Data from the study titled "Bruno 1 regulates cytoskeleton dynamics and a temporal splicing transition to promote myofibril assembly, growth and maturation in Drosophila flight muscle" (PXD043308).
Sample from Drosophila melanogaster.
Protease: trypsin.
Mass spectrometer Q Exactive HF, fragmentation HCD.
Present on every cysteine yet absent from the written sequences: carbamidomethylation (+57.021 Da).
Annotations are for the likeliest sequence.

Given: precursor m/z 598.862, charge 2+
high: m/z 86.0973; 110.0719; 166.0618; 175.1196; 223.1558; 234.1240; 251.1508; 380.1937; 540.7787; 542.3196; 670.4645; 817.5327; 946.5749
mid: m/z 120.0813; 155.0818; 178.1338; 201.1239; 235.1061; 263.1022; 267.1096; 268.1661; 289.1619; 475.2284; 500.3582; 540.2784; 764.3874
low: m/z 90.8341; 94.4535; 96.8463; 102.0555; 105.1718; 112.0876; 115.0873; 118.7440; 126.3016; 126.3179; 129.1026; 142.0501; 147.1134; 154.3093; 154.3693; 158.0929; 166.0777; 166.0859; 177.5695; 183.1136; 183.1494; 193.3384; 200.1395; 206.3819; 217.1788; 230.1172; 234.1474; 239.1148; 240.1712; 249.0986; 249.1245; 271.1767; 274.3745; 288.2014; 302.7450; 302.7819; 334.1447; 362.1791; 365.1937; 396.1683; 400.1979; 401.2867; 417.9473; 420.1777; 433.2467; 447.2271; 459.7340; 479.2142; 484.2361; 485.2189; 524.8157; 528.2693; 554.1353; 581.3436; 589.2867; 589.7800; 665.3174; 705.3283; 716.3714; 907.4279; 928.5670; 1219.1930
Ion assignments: 86.0973 [imm(L/I)], 102.0555 [imm(E)], 110.0719 [imm(H)], 112.0876 [imm(R-NH3)], 120.0813 [imm(F)], 158.0929 [y1-NH3+], 175.1196 [y1+], 223.1558 [a2+], 239.1148 [internal-HE-CO], 249.0986 [internal-HE-H2O], 251.1508 [b2+], 267.1096 [internal-HE], 271.1767 [y2-NH3+], 288.2014 [y2+], 362.1791 [b3-H2O+], 380.1937 [b3+], 401.2867 [y3+], 447.2271 [internal-EFAV], 485.2189 [internal-HEFA], 500.3582 [y4+], 542.3196 [y9++], 670.4645 [y6+], 817.5327 [y7+], 928.5670 [y8-H2O+], 946.5749 [y8+]
Matches:
1. LHEFAVVLLR (confident, 99%)
Elemental formula: C57H93N15O13
Calculated mass: 1195.7077 Da
Intensity explained: 63%
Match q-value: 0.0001
Observed mass: 1195.709 Da
Stretches of unproven order: A5-V6